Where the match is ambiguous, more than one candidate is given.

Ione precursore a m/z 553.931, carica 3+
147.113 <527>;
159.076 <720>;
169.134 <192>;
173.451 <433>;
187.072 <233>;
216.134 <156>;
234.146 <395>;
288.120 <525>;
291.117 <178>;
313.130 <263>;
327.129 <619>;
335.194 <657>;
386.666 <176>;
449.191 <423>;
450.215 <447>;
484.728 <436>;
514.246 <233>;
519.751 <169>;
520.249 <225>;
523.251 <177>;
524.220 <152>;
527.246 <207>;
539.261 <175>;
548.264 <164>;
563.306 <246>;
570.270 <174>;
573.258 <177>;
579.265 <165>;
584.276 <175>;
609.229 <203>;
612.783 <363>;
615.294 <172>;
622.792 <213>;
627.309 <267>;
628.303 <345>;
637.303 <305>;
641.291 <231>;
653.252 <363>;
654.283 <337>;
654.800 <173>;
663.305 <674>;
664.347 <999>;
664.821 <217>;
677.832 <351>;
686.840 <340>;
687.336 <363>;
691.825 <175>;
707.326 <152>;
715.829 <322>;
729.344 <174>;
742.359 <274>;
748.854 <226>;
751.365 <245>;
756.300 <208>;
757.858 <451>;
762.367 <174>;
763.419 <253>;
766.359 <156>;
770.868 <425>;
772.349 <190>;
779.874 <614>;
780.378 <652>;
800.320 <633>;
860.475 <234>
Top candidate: TGEVVEFPVTLDTSK, carrying a calcium ion in place of two protons (+37.947 Da) at an undetermined site (probable, 90%)
Taxon: Fusobacterium nucleatum | Precursor neutral mass: 1658.771 Da
Peak identities: 147.11 y1, 159.08 b2, 187.07 internal GE, 216.13 y2-H2O, 234.15 y2, 288.12 b3, 335.19 y3, 450.22 y4, 520.25 y14+++, 548.26 precursor-NH3+++, 563.31 y5, 579.27 y10-NH3++, 628.30 y11-H2O++, 637.30 y11++, 653.25 b6, 664.35 y6, 677.83 y12-H2O++, 686.84 y12++, 687.34 y12++ iso1, 742.36 y13-H2O++, 751.37 y13++, 763.42 y7, 770.87 y14-H2O++, 779.87 y14++, 780.38 y14++ iso1, 800.32 b7, 860.48 y8

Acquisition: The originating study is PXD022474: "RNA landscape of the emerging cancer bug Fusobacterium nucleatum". The sample analysed here came from Fusobacterium nucleatum subsp. nucleatum ATCC 23726. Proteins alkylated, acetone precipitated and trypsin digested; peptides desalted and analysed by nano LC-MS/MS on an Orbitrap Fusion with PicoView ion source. Recorded for this sample: strain: ATCC 23726. The digestion used trypsin. The measurements used Orbitrap Fusion as the mass spectrometer and HCD for fragmentation.